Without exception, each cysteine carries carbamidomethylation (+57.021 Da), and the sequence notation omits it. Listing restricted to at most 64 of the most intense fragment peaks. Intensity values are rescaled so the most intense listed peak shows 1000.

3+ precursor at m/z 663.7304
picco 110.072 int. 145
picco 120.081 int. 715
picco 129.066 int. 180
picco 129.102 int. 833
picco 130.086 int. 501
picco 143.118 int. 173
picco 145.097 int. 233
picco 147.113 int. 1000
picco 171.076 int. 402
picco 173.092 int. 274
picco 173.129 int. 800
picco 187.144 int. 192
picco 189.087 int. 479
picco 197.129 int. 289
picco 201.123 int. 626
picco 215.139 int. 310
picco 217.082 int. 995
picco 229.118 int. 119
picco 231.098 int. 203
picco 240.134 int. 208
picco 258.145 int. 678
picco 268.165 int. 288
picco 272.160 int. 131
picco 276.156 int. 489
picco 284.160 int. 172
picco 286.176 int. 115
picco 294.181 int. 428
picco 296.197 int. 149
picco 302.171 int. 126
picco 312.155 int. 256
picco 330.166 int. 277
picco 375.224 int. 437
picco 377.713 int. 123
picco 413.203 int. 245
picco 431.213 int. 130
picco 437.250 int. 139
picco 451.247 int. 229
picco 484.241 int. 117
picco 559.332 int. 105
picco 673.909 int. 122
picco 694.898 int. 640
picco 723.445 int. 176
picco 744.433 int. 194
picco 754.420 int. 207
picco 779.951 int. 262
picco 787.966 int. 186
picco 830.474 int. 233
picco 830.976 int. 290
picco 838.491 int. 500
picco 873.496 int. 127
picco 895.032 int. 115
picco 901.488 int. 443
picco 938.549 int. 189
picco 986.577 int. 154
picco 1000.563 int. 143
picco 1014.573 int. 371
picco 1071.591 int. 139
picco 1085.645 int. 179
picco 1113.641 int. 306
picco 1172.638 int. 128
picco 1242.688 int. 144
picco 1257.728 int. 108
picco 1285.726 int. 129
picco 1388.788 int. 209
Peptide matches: {"LSITEVTKRPLTAATLFK": "99%"}
PTMs: none
Calculated monoisotopic mass: 1988.1670 Da
Precursor mass error: +1.2 ppm
Explained intensity: 38%
Backbone bonds with an ion: 8 of 17
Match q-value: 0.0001
Protein match: Unconventional myosin-Id (Myo1d, Q5SYD0)
Position in protein: 552-569
Fragment ions:
120.081  imm(F)
129.102  y1-H2O
130.086  y1-NH3
147.113  y1
173.129  a2
201.123  b2
268.165  internal-LTA-H2O
284.160  internal-SIT-H2O
286.176  internal-LTA
294.181  y2
296.197  b3-H2O
302.171  internal-SIT
559.332  y15+++
673.909  y12++
723.445  y13++
787.966  y14++
838.491  y15++
895.032  y16++
938.549  y17++
Probably mixed in: TDLTAVPASRGITAFIVEK/3 at m/z 663.71, with b2 217.082, y2 276.156, b3 330.166, y3 375.224, b4 431.213, y13 1388.788

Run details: The origin of the sample is Mus musculus. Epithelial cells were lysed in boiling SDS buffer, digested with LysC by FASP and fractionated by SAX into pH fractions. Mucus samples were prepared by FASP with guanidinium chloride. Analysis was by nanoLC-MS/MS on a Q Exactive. The sample: fraction: SAX fraction pH 3. The data were collected using HCD fragmentation.